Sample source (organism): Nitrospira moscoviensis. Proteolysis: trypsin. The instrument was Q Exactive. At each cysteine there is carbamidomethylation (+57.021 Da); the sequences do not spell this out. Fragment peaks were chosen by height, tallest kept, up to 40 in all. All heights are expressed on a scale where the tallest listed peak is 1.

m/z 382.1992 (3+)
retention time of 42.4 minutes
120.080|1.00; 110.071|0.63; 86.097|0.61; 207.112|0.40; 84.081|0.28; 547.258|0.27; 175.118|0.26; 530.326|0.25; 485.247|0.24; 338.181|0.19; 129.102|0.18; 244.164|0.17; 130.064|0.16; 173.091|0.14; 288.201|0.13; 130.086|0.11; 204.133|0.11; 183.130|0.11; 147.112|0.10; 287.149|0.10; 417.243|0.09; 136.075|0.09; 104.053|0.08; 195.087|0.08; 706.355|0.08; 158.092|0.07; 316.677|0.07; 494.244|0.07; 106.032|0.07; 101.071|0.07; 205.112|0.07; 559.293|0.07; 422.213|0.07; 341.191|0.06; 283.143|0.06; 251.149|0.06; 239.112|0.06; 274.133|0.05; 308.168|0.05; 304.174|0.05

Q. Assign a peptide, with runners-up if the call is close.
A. FRQDLFYR
Match probability: 99%

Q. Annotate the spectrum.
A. 175.118 -> y1 +R, 338.181 -> y2 +Y, 485.247 -> y3 +F, 304.174 -> b2 +FR, 547.258 -> b4 +QD, 274.133 -> b4 2+, 158.092 -> y1-NH3, 287.149 -> b2-NH3, 86.097 -> Imm-L/I, 101.071 -> Imm-Q, 120.080 -> Imm-F, 136.075 -> Imm-Y